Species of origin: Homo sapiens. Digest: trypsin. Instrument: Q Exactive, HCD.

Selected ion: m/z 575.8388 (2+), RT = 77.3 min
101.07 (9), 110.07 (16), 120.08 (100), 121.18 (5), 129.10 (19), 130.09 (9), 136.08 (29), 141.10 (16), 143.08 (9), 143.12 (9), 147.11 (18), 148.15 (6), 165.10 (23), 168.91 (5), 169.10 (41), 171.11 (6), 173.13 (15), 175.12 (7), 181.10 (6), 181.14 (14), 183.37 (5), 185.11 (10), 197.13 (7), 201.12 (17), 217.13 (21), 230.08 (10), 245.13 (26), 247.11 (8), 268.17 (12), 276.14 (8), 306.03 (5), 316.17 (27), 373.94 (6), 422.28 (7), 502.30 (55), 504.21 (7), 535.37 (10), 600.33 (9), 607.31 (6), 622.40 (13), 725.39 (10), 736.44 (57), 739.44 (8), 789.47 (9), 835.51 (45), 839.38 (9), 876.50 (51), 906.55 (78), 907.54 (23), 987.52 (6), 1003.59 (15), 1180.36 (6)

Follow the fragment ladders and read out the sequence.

For the precursor at m/z 575.8388 in charge state 2+, the neutral mass is 1149.663 Da.

y series, read from the C-terminus, starting from water plus a proton (19.018):
y1 181.14: +162.12 = R(+6.02)
y3 422.28: +241.14 = a gap, perhaps L/I + Q
y4 535.37: +113.09 = L/I
y5 622.40: +87.03 = S
y6 736.44: +114.04 = N
y7 835.51: +99.07 = V
y8 906.55: +71.04 = A
Taking the last y ion from MH+ leaves 244.12 = a gap, perhaps F + P, or L/I + M

From a start of one proton (1.007), the b ions read from the N-terminal end:
b2 245.13: +244.12 = a gap, perhaps F + P, or L/I + M
b3 316.17: +71.04 = A

These steps get as far as (244.12 Da)AVNSL(241.14 Da)R[Label:13C(6)], leaving the gaps open. Leu and Ile weigh the same, so both are written L.

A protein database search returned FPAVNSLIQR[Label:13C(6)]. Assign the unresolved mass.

244.12: FP, 244.121 by calculation
241.14: IQ, 241.143 by calculation
The whole peptide comes to 1149.660 Da, against 1149.663 measured.

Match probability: 99%
Fragment ions: y1 (181.14) | y3 (422.28) | y4 (535.37) | y5 (622.40) | y6 (736.44) | y7 (835.51) | y8 (906.55) | y9^2 (502.30) | b2 (245.13) | b3 (316.17) | a2 (217.13) | internal PA-CO (141.10) | internal AV-CO (143.12) | internal PA (169.10) | internal AV (171.11) | internal SL-CO (173.13) | internal SL (201.12) | internal PAV (268.17) | imm. Q (101.07) | imm. F (120.08)